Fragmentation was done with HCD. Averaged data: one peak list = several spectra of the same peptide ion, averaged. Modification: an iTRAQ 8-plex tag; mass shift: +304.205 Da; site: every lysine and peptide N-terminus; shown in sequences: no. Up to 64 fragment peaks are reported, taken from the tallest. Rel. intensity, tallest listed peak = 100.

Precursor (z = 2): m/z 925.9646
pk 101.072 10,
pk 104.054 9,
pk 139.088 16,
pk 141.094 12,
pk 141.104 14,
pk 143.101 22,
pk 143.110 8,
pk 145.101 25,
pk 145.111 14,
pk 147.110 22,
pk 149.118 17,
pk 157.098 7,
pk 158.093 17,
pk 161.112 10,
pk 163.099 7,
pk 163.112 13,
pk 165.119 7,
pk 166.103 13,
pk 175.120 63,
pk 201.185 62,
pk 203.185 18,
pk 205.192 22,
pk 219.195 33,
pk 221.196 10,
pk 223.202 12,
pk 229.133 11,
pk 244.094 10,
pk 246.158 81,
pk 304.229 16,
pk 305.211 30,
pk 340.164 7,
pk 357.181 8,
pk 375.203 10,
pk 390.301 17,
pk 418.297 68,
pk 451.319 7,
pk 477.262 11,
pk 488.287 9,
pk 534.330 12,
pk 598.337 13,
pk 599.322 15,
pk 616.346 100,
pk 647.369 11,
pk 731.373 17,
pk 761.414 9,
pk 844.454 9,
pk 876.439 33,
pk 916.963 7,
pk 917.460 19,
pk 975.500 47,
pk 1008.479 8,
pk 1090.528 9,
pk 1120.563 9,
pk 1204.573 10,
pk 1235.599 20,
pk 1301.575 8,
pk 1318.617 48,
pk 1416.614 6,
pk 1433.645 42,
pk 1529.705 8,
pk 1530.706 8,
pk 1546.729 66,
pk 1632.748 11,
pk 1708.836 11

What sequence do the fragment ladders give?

Precursor: m/z 925.9646; charge: 2+; neutral mass: 1849.915 Da.

The y-ion series, read from the C-terminus, with a start of 19.018 (water plus a proton):
y1 175.120: +156.102 = R
y2 246.158: +71.038 = A
y3 375.203: +129.045 = E
y4 488.287: +113.084 = L/I
y5 616.346: +128.059 = Q
y6 731.373: +115.027 = D
y7 844.454: +113.081 = L/I
y8 975.500: +131.046 = M
y9 1090.528: +115.028 = D
y10 1204.573: +114.045 = N
y11 1318.617: +114.044 = N
y12 1433.645: +115.028 = D
From the final y ion to the whole peptide (MH+): 417.28 = L/I with the terminal +304.21

For the b series, read from the N-terminus and start from a proton (1.007):
b1 418.297: +417.290 = L/I with the terminal +304.21
b3 647.369: +229.072 = a gap, perhaps D + N
b4 761.414: +114.045 = N
b5 876.439: +115.025 = D
b7 1120.563: +244.124 = a gap, perhaps F + P, or L/I + M
b8 1235.599: +115.036 = D

The match is the peptide LDNNDMIDQLEAR. Its calculated mass is 1849.915 Da. Note that the steps do not separate L from I.

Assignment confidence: secure
Annotated peaks: 101.072 [immonium Q]; 104.054 [immonium M]; 158.093 [y1-NH3]; 175.120 [y1]; 229.133 [y2-NH3]; 244.094 [internal DQ]; 246.158 [y2]; 305.211 [whole tag]; 357.181 [internal IDQ]; 375.203 [y3]; 390.301 [a1]; 418.297 [b1]; 488.287 [y4]; 598.337 [y5-H2O]; 599.322 [y5-NH3]; 616.346 [y5]; 647.369 [b3]; 731.373 [y6]; 761.414 [b4]; 844.454 [y7]; 876.439 [b5]; 916.963 [p-H2O 2+]; 917.460 [p-NH3 2+]; 975.500 [y8]; 1090.528 [y9]; 1120.563 [b7]; 1204.573 [y10]; 1235.599 [b8]; 1318.617 [y11]; 1416.614 [y12-NH3]; 1433.645 [y12]